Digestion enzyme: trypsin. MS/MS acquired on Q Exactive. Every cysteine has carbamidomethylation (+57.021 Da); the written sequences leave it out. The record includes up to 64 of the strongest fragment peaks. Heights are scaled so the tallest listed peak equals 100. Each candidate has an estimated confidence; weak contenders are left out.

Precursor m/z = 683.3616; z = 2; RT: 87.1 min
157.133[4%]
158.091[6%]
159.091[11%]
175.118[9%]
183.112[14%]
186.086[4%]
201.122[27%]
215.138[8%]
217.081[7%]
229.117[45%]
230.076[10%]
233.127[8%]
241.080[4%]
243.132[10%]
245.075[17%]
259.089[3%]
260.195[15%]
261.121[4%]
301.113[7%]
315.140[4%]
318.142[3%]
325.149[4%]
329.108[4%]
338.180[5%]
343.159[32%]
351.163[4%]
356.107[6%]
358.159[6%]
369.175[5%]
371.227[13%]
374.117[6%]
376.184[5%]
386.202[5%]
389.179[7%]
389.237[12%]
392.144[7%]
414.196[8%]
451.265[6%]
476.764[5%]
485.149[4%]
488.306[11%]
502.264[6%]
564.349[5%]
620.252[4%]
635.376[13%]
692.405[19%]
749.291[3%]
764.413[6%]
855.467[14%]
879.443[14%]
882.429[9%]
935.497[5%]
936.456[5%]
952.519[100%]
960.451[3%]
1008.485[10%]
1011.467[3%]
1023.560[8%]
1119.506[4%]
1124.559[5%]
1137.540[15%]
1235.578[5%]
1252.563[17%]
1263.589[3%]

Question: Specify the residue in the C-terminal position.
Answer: Arginine (R)

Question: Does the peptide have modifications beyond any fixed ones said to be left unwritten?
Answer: Nope.

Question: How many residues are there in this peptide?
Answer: It contains 12 residues.

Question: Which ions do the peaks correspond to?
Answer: 175.118 (y1 +R), 338.180 (y2 +Y), 451.265 (y3 +I), 564.349 (y4 +I), 692.405 (y6 +GA), 855.467 (y7 +Y), 952.519 (y8 +P), 476.764 (y8 2+), 1023.560 (y9 +A), 229.117 (b2 +ID), 343.159 (b3 +N), 414.196 (b4 +A), 158.091 (y1-NH3), 935.497 (y8-NH3), 325.149 (b3-H2O), 201.122 (a2), 386.202 (a4), 186.086 (internal-NA), 230.076 (internal-DN), 233.127 (internal-PY-CO), 261.121 (internal-PY), 301.113 (internal-DNA), 318.142 (internal-PYG), 389.179 (internal-APYG), 502.264 (internal-PYGAI)

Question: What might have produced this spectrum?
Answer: IDNAPYGAIIYR (99%)

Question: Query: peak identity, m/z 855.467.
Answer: Peak at m/z 855.467, assigned y7: the last 7 residues (YGAIIYR), charge 1+.